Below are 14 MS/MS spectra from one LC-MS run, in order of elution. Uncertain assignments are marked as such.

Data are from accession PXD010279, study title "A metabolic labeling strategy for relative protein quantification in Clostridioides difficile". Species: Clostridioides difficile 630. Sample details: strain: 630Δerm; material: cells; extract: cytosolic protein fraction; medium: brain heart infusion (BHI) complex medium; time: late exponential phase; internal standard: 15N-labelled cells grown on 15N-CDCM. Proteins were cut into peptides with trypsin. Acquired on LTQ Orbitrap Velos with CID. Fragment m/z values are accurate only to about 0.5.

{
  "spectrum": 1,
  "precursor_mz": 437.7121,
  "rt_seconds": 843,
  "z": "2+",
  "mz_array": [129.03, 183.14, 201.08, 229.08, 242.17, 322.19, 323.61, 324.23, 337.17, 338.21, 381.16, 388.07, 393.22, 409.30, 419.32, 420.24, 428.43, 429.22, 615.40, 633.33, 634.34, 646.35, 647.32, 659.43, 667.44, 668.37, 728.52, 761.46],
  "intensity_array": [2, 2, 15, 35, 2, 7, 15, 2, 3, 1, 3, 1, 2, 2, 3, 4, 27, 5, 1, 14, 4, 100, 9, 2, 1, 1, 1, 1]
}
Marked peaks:
* 646.35 = y6
* 323.61 = y6++
* 229.08 = b2
* 129.03 = y1-H2O
* 201.08 = a2
* 428.43 = precursor-H2O++
* 647.32 = y6 iso1
Match: VEPSDAEK
P(correct): 50%

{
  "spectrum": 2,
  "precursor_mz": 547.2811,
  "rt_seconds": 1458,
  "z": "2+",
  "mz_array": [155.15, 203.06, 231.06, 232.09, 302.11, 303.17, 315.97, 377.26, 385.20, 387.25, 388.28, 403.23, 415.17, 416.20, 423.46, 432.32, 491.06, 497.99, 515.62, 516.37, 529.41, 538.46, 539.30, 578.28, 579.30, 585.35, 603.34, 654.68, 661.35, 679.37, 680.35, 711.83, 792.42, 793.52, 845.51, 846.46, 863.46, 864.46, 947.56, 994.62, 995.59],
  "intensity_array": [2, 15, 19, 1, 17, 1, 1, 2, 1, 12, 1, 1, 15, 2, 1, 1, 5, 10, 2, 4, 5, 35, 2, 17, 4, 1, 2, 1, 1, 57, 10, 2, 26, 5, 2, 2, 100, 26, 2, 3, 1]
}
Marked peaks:
* 491.06 = y4
* 578.28 = y5
* 679.37 = y6
* 792.42 = y7
* 863.46 = y8
* 994.62 = y9
* 497.99 = y9++
* 231.06 = b2
* 302.11 = b3
* 415.17 = b4
* 516.37 = b5
* 947.56 = b9
* 203.06 = a2
* 387.25 = a4
* 538.46 = precursor-H2O++
* 416.20 = b4 iso1
* 579.30 = y5 iso1
* 680.35 = y6 iso1
* 793.52 = y7 iso1
* 864.46 = y8 iso1
* 995.59 = y9 iso1
Match: VMAITSNTEK
P(correct): 99%
Intensity explained: 92% | Bonds covered: 7 of 9 | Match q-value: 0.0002 | Order taken from the database: N7-E9

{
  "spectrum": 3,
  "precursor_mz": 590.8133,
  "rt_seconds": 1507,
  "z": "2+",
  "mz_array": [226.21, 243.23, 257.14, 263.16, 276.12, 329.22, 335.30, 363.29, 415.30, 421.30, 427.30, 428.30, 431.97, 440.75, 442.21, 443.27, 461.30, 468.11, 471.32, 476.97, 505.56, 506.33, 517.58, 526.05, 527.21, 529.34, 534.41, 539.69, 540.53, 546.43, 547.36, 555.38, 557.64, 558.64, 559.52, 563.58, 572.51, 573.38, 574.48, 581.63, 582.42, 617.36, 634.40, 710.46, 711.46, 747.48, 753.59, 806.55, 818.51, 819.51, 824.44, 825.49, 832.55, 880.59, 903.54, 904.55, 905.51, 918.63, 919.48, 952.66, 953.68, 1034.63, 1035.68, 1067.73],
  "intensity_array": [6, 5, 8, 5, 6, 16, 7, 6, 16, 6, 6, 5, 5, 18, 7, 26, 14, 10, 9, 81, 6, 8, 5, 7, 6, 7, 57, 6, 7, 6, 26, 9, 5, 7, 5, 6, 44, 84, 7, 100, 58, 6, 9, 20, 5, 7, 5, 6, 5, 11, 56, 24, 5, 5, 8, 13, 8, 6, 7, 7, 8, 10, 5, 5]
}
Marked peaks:
* 276.12 = y2
* 547.36 = y5
* 710.46 = y6
* 824.44 = y7
* 952.66 = y8
* 476.97 = y8++
* 1067.73 = y9
* 534.41 = y9++
* 471.32 = b4
* 634.40 = b5
* 905.51 = b8
* 1034.63 = b9
* 529.34 = y5-H2O
* 806.55 = y7-H2O
* 617.36 = b5-NH3
* 329.22 = a3
* 443.27 = a4
* 581.63 = precursor-H2O++
* 711.46 = y6 iso1
* 825.49 = y7 iso1
* 1035.68 = b9 iso1
Match: IDKNYGTLEK
P(correct): 99%
Intensity explained: 50% | Bonds covered: 7 of 9 | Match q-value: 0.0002 | Order taken from the database: G6-L8

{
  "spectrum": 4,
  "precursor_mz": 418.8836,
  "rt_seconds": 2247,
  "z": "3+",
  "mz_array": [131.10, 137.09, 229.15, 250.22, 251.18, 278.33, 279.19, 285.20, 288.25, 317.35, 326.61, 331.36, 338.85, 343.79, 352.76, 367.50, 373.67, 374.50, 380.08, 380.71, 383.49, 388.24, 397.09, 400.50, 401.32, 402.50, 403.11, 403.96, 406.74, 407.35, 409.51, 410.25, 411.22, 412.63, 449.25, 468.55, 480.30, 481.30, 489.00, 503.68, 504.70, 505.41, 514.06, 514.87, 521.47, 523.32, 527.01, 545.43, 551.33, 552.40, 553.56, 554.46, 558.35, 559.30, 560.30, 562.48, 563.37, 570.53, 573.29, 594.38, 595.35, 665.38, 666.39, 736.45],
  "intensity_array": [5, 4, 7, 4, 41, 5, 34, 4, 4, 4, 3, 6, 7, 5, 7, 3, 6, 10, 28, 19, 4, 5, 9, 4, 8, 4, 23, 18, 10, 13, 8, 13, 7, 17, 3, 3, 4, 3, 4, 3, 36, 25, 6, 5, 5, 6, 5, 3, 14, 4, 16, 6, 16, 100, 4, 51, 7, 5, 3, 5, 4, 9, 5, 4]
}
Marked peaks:
* 388.24 = y3
* 551.33 = y4
* 504.70 = y8++
* 562.48 = y9++
* 552.40 = y4 iso1
Match: MDKDLTYQIK
P(correct): 99%
Intensity explained: 16% | Bonds covered: 4 of 9 | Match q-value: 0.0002 | Order taken from the database: K3-T6, Q8-K10

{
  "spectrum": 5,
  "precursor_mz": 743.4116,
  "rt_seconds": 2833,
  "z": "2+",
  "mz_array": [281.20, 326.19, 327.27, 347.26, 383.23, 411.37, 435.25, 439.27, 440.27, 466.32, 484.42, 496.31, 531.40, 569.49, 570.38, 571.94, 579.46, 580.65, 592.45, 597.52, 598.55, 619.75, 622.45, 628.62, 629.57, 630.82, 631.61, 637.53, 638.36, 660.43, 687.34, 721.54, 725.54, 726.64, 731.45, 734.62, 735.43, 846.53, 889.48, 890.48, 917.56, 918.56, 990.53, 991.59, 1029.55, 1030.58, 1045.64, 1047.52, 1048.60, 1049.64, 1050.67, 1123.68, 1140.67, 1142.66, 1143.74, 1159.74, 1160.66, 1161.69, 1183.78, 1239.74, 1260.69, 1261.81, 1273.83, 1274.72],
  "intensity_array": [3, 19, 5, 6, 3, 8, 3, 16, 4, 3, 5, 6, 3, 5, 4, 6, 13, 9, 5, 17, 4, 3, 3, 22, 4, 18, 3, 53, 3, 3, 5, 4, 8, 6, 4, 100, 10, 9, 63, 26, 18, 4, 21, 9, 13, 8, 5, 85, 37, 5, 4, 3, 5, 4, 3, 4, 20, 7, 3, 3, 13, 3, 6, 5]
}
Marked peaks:
* 592.45 = y6
* 889.48 = y9
* 990.53 = y10
* 1047.52 = y11
* 1160.66 = y12
* 1273.83 = y13
* 637.53 = y13++
* 326.19 = b3
* 439.27 = b4
* 496.31 = b5
* 597.52 = b6
* 1029.55 = y11-H2O
* 1142.66 = y12-H2O
* 628.62 = y13-H2O++
* 579.46 = b6-H2O
* 411.37 = a4
* 569.49 = a6
* 734.62 = precursor-H2O++
* 440.27 = b4 iso1
* 598.55 = b6 iso1
* 890.48 = y9 iso1
* 991.59 = y10 iso1
* 1048.60 = y11 iso1
* 1143.74 = y12-H2O iso1
* 1161.69 = y12 iso1
* 1274.72 = y13 iso1
Match: IVLIGTPAEETTGGK
P(correct): 99%
Intensity explained: 73% | Bonds covered: 6 of 14 | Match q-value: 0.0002 | Order taken from the database: I1-V2, P7-E9, E10-K15

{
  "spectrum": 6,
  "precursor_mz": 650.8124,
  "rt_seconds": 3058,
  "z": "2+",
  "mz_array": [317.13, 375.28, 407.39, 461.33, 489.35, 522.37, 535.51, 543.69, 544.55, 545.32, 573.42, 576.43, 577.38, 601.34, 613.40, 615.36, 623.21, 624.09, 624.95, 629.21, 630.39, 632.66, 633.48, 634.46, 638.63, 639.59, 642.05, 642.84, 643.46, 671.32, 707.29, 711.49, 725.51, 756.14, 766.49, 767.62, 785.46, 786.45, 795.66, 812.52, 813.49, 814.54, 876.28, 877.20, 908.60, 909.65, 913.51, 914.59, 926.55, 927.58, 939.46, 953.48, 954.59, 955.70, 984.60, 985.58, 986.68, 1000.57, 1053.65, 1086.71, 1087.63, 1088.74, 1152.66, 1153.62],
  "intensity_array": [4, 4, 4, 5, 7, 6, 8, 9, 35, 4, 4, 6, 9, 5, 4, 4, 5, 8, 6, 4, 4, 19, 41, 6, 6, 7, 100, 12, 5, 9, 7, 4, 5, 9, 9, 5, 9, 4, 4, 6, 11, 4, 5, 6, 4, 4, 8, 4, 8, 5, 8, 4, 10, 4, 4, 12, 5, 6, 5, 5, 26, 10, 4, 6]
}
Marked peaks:
* 522.37 = y4
* 766.49 = y6
* 913.51 = y7
* 1000.57 = y8
* 1087.63 = y9
* 544.55 = y9++
* 985.58 = a9
* 535.51 = b5 or y9-H2O++
* 633.48 = b6-NH3 or y5-H2O
* 642.05 = precursor-H2O++
* 767.62 = y6 iso1
* 914.59 = y7 iso1
* 1088.74 = y9 iso1
Match: VNSSFDESFIR
P(correct): 98%
Intensity explained: 47% | Bonds covered: 5 of 10 | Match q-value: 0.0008 | Order taken from the database: V1-N2, D6-E7, S8-R11

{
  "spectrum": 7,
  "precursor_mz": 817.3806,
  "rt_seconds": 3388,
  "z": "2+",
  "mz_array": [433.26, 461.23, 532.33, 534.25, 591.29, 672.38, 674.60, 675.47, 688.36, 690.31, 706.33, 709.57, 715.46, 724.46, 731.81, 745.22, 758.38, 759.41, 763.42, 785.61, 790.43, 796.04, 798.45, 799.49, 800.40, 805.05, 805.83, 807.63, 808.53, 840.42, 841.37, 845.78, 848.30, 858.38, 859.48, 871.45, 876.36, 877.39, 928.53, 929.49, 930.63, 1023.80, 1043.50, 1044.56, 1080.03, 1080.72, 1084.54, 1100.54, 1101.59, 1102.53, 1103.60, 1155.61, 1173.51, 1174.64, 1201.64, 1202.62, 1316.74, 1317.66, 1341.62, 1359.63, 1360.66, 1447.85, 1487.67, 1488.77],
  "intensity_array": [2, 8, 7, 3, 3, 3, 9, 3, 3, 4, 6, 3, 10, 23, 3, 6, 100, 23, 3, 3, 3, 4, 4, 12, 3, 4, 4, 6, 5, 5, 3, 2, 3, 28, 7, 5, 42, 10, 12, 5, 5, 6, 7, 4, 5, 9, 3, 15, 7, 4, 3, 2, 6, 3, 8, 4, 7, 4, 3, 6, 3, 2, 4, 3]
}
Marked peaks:
* 461.23 = y3
* 532.33 = y4
* 758.38 = y6
* 871.45 = y7
* 928.53 = y8
* 1043.50 = y9
* 1100.54 = y10
* 1201.64 = y11
* 1316.74 = y12
* 724.46 = y13++
* 433.26 = b4
* 534.25 = b5
* 591.29 = b6
* 706.33 = b7
* 763.42 = b8
* 876.36 = b9
* 1102.53 = b11
* 1173.51 = b12
* 1359.63 = b13
* 1487.67 = b14
* 715.46 = y13-H2O++
* 688.36 = b7-H2O
* 745.22 = b8-H2O
* 858.38 = b9-H2O
* 1084.54 = b11-H2O
* 1155.61 = b12-H2O
* 1341.62 = b13-H2O
* 759.41 = y6 iso1
* 859.48 = b9-H2O iso1
* 877.39 = b9 iso1
* 929.49 = y8 iso1
* 1044.56 = y9 iso1
* 1101.59 = y10 iso1
* 1103.60 = b11 iso1
* 1174.64 = b12 iso1
* 1202.62 = y11 iso1
* 1317.66 = y12 iso1
* 1360.66 = b13 iso1
* 1488.77 = b14 iso1
Match: SVMDTGDGLPEAWQK
P(correct): 99%
Intensity explained: 78% | Bonds covered: 12 of 14 | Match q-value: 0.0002 | Order taken from the database: S1-V2, P10-E11

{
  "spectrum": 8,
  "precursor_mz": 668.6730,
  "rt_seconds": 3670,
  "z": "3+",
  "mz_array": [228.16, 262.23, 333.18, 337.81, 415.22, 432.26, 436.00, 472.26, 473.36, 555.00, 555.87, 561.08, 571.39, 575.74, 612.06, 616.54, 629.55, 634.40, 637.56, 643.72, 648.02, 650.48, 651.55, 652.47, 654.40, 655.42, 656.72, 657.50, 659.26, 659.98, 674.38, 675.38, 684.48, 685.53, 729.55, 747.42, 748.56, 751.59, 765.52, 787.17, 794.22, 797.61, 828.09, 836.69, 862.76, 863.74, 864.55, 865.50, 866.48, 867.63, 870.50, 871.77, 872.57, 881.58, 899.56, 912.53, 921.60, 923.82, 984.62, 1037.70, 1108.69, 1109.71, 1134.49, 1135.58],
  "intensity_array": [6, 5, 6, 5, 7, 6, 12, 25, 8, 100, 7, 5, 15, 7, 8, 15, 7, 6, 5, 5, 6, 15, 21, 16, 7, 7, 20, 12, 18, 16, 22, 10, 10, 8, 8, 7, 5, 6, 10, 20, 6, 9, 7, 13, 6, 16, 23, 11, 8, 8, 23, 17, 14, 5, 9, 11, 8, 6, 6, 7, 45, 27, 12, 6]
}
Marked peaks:
* 674.38 = y6
* 337.81 = y6++
* 870.50 = y8
* 436.00 = y8++
* 984.62 = y9
* 629.55 = y12++
* 787.17 = y15++
* 836.69 = y16++
* 262.23 = b2
* 333.18 = b3
* 432.26 = b4
* 634.40 = b6
* 747.42 = b7
* 1134.49 = b11
* 616.54 = b12++
* 415.22 = b4-NH3
* 729.55 = b7-H2O
* 675.38 = y6 iso1
* 1135.58 = b11 iso1
Match: NFAVTTIDTGNPVPEGFPK
P(correct): 99%
Intensity explained: 24% | Bonds covered: 9 of 18 | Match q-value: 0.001 | Order taken from the database: N1-F2, D8-G10, P14-K19

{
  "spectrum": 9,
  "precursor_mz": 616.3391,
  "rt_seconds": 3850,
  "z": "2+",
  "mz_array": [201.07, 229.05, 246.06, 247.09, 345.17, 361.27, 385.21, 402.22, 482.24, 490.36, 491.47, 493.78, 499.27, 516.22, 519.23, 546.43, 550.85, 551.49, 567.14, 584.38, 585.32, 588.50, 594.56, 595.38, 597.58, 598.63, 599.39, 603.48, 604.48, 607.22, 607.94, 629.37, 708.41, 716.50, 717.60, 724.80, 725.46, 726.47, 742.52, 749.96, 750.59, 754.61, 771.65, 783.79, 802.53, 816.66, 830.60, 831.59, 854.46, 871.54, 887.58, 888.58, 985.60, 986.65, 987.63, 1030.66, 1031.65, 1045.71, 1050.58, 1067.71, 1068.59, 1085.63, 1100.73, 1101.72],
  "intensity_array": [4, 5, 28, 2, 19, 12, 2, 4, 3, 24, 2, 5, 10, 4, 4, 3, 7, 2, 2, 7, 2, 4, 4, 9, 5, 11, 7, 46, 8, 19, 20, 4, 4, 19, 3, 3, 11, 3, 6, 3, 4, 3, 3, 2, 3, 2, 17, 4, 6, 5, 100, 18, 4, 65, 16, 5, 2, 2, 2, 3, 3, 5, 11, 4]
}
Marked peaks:
* 361.27 = y3
* 490.36 = y4
* 603.48 = y5
* 716.50 = y6
* 830.60 = y7
* 887.58 = y8
* 986.65 = y9
* 1100.73 = y10
* 550.85 = y10++
* 246.06 = b2
* 345.17 = b3
* 402.22 = b4
* 516.22 = b5
* 629.37 = b6
* 742.52 = b7
* 871.54 = b8
* 1085.63 = b10
* 229.05 = b2-NH3
* 385.21 = b4-NH3
* 499.27 = b5-NH3
* 725.46 = b7-NH3
* 854.46 = b8-NH3
* 1067.71 = b10-H2O
* 1068.59 = b10-NH3
* 607.22 = precursor-H2O++
* 491.47 = y4 iso1
* 604.48 = y5 iso1
* 717.60 = y6 iso1
* 726.47 = b7-NH3 iso1
* 831.59 = y7 iso1
* 888.58 = y8 iso1
* 987.63 = y9 iso1
* 1101.72 = y10 iso1
Match: MNVGNILETIK
P(correct): 99%
Intensity explained: 78% | Bonds covered: 9 of 10 | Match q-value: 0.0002 | Order taken from the database: T9-I10

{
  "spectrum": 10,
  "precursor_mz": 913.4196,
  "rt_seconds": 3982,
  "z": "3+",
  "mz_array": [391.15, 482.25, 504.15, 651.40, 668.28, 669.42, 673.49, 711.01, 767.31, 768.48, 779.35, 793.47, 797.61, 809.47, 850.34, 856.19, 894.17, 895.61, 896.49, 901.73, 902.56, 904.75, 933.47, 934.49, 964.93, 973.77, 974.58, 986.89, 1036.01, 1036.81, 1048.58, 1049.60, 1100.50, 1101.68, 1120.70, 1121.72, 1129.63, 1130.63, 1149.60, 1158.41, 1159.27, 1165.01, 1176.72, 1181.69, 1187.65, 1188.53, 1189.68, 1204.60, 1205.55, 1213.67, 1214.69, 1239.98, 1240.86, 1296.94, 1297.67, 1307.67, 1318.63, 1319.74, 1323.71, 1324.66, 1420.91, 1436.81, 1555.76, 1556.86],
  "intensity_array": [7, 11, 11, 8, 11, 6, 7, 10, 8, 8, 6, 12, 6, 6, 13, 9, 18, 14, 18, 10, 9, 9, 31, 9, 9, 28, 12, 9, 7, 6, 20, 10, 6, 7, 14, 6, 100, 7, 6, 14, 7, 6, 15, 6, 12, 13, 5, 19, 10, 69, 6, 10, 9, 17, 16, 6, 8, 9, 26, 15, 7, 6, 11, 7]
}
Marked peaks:
* 668.28 = y5
* 767.31 = y6
* 1100.50 = y8
* 1187.65 = y9
* 1318.63 = y10
* 973.77 = y16++
* 1165.01 = y20++
* 482.25 = b5
* 793.47 = b8
* 1307.67 = b13
* 1420.91 = b14
* 711.01 = b14++
* 986.89 = b18++
* 1036.01 = b19++
* 1158.41 = b21++
* 1239.98 = b22++
* 1296.94 = b23++
* 896.49 = y7-H2O
* 669.42 = y5 iso1
Match: VDVPAPDVNTNGQIMSWM(ox)VDEYNK
P(correct): 90%
Intensity explained: 25% | Bonds covered: 12 of 23 | Order taken from the database: V1-P4, P6-V8, N9-Q13, W17-M18, D20-E21

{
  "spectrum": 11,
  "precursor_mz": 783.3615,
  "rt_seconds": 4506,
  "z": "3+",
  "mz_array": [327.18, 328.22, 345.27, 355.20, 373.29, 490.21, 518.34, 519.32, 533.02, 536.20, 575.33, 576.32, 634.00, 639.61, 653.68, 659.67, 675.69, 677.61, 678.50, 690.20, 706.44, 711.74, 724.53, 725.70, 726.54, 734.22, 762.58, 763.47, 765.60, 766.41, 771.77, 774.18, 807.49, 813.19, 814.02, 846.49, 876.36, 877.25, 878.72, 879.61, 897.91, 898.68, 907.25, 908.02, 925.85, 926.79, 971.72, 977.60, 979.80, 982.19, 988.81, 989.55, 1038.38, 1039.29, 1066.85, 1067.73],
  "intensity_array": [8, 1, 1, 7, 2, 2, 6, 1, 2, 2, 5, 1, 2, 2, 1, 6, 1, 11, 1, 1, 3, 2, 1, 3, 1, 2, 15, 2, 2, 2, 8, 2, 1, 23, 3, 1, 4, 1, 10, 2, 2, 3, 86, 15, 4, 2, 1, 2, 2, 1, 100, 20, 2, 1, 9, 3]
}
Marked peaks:
* 677.61 = y12++
* 762.58 = y14++
* 813.19 = y15++
* 878.72 = y16++
* 907.25 = y17++
* 988.81 = y18++
* 1066.85 = y20++
* 536.20 = b5
* 897.91 = y17-H2O++
* 355.20 = b4-H2O
* 518.34 = b5-H2O
* 575.33 = b6-H2O
* 519.32 = b5-H2O iso1
* 576.32 = b6-H2O iso1
Match: ESGVYGMTGISSDFRDIEDAAK
P(correct): 99%
Intensity explained: 68% | Bonds covered: 7 of 21 | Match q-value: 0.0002 | Order taken from the database: E1-S2, G3-V4, G9-I10, S11-K22

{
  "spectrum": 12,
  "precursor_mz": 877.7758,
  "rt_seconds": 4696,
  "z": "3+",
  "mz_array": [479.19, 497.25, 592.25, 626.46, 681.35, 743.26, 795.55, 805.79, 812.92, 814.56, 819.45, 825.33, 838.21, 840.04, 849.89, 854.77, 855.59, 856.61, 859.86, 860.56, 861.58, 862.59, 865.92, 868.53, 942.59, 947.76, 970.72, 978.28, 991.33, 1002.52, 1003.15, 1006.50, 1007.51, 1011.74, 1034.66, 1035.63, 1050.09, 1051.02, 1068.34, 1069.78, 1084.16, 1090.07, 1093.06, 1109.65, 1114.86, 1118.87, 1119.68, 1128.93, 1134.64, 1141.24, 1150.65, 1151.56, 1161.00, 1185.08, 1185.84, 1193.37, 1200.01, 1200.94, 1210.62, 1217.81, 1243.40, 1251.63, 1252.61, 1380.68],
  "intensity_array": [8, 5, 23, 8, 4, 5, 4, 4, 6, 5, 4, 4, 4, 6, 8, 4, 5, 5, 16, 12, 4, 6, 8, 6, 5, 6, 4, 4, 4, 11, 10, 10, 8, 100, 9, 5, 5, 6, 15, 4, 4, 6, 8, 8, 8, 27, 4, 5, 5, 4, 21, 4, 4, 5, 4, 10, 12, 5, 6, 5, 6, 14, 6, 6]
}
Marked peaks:
* 1150.65 = y10
* 1251.63 = y11
* 849.89 = y15++
* 1011.74 = y18++
* 1068.34 = y19++
* 1118.87 = y20++
* 497.25 = b5
* 1217.81 = b12
* 1380.68 = b13
* 1002.52 = y18-H2O++
* 1109.65 = y20-H2O++
* 592.25 = b6-H2O
* 1151.56 = y10 iso1
* 1252.61 = y11 iso1
Match: (pyro)-QNGITLPILNLGYTPDEAFEDSIK
P(correct): 90%
Intensity explained: 45% | Bonds covered: 7 of 23 | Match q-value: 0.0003 | Order taken from the database: Q1-I4, P7-L9, N10-G12, P15-K24

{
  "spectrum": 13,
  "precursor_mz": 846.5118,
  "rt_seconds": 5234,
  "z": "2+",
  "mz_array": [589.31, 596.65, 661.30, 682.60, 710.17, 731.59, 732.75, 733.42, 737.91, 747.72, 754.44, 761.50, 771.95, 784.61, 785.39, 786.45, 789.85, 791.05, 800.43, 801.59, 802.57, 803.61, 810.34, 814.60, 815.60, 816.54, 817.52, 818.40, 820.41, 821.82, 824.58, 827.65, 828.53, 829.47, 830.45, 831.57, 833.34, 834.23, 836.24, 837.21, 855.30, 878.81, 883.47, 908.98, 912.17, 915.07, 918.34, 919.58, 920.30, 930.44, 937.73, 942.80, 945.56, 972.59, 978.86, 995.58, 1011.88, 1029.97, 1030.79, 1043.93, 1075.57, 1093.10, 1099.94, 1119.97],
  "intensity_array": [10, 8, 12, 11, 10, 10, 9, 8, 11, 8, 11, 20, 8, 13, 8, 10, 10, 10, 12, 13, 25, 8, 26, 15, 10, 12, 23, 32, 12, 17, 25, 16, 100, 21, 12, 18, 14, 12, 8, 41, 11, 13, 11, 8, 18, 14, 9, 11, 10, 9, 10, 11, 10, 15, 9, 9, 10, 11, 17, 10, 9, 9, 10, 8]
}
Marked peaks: nothing assigned
Match: none found

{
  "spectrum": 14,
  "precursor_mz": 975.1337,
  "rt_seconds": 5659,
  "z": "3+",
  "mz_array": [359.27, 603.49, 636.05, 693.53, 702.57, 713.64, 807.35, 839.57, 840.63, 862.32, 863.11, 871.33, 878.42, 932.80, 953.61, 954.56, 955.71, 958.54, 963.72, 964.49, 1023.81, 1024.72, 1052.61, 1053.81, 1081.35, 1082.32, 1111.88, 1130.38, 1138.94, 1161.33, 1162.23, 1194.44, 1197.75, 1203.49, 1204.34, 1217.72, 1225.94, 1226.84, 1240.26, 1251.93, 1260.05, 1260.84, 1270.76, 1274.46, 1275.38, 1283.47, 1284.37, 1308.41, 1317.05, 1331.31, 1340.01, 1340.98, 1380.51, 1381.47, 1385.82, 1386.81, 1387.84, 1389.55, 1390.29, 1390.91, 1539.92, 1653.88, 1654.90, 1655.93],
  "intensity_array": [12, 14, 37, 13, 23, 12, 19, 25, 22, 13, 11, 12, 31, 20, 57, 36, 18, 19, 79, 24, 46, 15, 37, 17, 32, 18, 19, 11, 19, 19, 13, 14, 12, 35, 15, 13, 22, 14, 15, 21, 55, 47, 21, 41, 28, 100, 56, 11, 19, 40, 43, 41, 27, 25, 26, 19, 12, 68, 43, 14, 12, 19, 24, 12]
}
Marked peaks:
* 359.27 = y3
* 603.49 = y5
* 702.57 = y6
* 839.57 = y7
* 953.61 = y8
* 1052.61 = y9
* 1270.76 = y11
* 636.05 = y11++
* 1385.82 = y12
* 693.53 = y12++
* 807.35 = y14++
* 1023.81 = y17++
* 1081.35 = y18++
* 1138.94 = y19++
* 1203.49 = y20++
* 1260.05 = y21++
* 878.42 = b7
* 1197.75 = b9
* 713.64 = b11++
* 1653.88 = b13
* 871.33 = b14++
* 1111.88 = b18++
* 1161.33 = b19++
* 1225.94 = b20++
* 1283.47 = b21++
* 1340.01 = b22++
* 1389.55 = b23++
* 954.56 = y8 iso1
* 1386.81 = y12 iso1
* 1654.90 = b13 iso1
Match: EYILEDDRYNNIDSMVNHVEDLVK
P(correct): 99%
Intensity explained: 53% | Bonds covered: 20 of 23 | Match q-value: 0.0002 | Order taken from the database: E1-I3, R8-Y9